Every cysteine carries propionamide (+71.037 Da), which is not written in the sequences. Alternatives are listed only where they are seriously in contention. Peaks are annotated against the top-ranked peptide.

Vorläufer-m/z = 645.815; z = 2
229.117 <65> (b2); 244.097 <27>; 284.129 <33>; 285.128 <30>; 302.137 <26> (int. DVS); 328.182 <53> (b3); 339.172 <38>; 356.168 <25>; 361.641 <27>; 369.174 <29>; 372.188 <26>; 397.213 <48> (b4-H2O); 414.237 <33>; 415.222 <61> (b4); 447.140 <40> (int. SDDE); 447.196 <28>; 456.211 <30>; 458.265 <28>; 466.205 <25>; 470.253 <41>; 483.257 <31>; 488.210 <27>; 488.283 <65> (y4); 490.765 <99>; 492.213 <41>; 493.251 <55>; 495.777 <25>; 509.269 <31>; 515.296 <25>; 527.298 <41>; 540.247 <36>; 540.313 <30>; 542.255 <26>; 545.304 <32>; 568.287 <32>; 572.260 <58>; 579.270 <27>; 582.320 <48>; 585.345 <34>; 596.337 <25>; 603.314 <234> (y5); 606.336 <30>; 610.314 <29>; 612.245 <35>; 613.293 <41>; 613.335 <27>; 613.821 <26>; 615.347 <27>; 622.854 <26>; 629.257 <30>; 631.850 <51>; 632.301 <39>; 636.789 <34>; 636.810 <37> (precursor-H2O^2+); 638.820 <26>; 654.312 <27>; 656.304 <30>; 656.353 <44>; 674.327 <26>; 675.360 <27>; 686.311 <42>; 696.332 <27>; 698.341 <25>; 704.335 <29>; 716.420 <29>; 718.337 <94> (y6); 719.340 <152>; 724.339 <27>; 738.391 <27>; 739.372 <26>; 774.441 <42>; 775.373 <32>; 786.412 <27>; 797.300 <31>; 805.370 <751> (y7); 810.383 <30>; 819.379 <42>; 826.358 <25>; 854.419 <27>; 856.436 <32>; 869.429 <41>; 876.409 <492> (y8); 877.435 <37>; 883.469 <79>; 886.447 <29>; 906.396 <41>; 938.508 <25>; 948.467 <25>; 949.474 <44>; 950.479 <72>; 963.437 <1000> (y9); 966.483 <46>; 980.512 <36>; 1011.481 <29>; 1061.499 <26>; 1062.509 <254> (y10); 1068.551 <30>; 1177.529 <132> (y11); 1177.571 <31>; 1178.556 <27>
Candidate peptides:
- LDVSASDDEIAR, probability 0.99
Molecular formula: C52H87N15O23
Calculated monoisotopic mass: 1289.6099 Da
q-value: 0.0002
Organism: Homo sapiens
Observed mass: 1289.615 Da
Residues whose order the peaks leave open: E9-R12

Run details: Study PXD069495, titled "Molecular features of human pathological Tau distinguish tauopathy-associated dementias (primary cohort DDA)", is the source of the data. The sample was obtained from Homo sapiens. Enzyme used for proteolysis: trypsin. Analysis was carried out on timsTOF Pro.